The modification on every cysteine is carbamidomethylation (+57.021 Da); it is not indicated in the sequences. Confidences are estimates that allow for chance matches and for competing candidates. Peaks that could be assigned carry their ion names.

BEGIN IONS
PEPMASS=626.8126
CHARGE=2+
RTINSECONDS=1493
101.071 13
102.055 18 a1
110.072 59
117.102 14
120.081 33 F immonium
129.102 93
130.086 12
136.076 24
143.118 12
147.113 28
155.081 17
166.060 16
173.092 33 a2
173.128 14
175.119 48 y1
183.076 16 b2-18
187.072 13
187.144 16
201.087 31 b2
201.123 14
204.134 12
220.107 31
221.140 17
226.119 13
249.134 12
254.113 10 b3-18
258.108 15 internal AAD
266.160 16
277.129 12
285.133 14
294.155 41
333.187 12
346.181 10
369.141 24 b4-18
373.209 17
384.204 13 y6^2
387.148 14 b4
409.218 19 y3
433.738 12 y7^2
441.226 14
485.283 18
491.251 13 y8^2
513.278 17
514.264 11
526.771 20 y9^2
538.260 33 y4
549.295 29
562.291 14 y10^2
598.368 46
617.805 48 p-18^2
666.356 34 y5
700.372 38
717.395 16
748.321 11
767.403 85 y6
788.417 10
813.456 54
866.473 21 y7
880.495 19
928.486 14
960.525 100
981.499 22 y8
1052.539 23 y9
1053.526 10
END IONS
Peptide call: EAADVTKEFSR (secure)
Modifications: none | Mass error: +0.9 ppm | Matched intensity: 39% | From protein: Thioredoxin domain-containing protein (PHATRDRAFT_47306, B7G3X6) | Residues: 150-160 | Species: Phaeodactylum tricornutum | Order not fixed by the main ion series: F9-S10

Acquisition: Species of origin: Phaeodactylum tricornutum. The sample: material: cells. Cleaved with trypsin. The spectra were recorded on Q Exactive Plus.